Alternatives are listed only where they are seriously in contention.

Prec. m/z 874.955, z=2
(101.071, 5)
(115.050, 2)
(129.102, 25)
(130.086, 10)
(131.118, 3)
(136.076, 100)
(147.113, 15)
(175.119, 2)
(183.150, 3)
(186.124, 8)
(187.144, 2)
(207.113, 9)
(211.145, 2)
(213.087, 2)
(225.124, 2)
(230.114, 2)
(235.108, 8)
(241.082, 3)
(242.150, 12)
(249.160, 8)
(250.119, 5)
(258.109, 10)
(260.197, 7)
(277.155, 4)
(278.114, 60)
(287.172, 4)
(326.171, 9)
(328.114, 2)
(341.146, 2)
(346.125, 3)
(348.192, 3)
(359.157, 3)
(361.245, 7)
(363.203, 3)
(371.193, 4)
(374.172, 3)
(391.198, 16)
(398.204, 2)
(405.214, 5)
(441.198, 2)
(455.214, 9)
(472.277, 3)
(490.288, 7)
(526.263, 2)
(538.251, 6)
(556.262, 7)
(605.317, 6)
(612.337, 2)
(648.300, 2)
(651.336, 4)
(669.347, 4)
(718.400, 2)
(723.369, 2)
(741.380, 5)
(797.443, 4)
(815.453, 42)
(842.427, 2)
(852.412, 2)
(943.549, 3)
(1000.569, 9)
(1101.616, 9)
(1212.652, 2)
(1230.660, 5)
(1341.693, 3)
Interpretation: (+43.01)-AYLQETGKPLDETLK
Estimated probability: 99%
Elemental formula: C77H125N19O27
Explained intensity: 88%
Bond coverage: 14 of 14
From protein: Annexin A1 (ANXA1, P04083)
Organism: Homo sapiens
Precursor neutral mass: 1747.895 Da
Stretches of unproven order: none
Assigned peaks: 101.071 is immonium Q, 115.050 is b1, 129.102 is y1-H2O, 130.086 is y1-NH3, 136.076 is immonium Y, 147.113 is y1, 183.150 is int(PL-CO), 186.124 is int(GK), 211.145 is int(PL), 230.114 is int(QE-CO), 242.150 is int(LQ), 249.160 is int(YL-CO), 250.119 is a2, 258.109 is int(QE), 260.197 is y2, 277.155 is int(YL), 278.114 is b2, 287.172 is int(TGK), 326.171 is int(PLD), 328.114 is int(DET-H2O), 341.146 is int(QET-H2O), 346.125 is int(DET), 359.157 is int(QET), 361.245 is y3, 363.203 is a3, 371.193 is int(LQE), 391.198 is b3, 405.214 is int(YLQ), 455.214 is int(PLDE), 472.277 is y8(2+), 490.288 is y4, 556.262 is int(PLDET), 605.317 is y5, 648.300 is b5, 669.347 is int(PLDETL), 718.400 is y6, 797.443 is y7-H2O, 815.453 is y7, 943.549 is y8, 1000.569 is y9, 1101.616 is y10, 1212.652 is y11-H2O, 1230.660 is y11, 1341.693 is y12-NH3

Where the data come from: Origin (species): Homo sapiens. Recorded for this sample: clinical group: histologically normal; time: adult; material: monocytes; extract: basic reversed-phase peptide fractionation; method: basic reversed-phase fractionation, LTQ Orbitrap Velos; fraction: 16. Spectra were acquired by HCD fragmentation.